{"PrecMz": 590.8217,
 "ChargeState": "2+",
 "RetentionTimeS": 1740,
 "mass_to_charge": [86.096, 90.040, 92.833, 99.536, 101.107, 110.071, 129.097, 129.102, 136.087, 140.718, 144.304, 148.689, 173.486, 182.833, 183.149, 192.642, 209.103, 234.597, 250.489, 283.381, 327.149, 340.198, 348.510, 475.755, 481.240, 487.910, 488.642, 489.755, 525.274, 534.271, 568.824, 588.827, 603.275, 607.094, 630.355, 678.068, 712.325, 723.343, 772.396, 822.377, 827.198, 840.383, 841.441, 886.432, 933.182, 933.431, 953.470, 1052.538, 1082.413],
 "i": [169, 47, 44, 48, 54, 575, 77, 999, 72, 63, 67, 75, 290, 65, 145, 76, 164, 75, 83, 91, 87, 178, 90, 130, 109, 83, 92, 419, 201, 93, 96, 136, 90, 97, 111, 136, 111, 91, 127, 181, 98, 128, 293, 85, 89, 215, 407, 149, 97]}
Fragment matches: 86.096 is Imm-L/I; 101.107 is a1; 110.071 is Imm-H; 340.198 is y3; 481.240 is b8-NH3(2+); 489.755 is b8(2+); 525.274 is b9(2+); 712.325 is y6; 822.377 is y7-H2O; 840.383 is y7; 841.441 is b7; 953.470 is y8; 1052.538 is y9
Ranking: {"KVIQENEHAL": "99%"}
Modifications: none
Calculated monoisotopic mass: 1179.6248 Da
Precursor mass error: +3.4 ppm
Share of listed intensity explained: 40%
Backbone bonds with an ion: 7 of 9
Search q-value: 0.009
Protein match: Structural maintenance of chromosomes protein 4 (SMC4, Q9NTJ3)
Protein positions: 998-1007
Organism: Homo sapiens
Observed mass: 1179.629 Da

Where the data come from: Species of origin: Homo sapiens. The peptides were analyzed without enzymatic digestion. Run on Orbitrap Fusion, fragmented with HCD.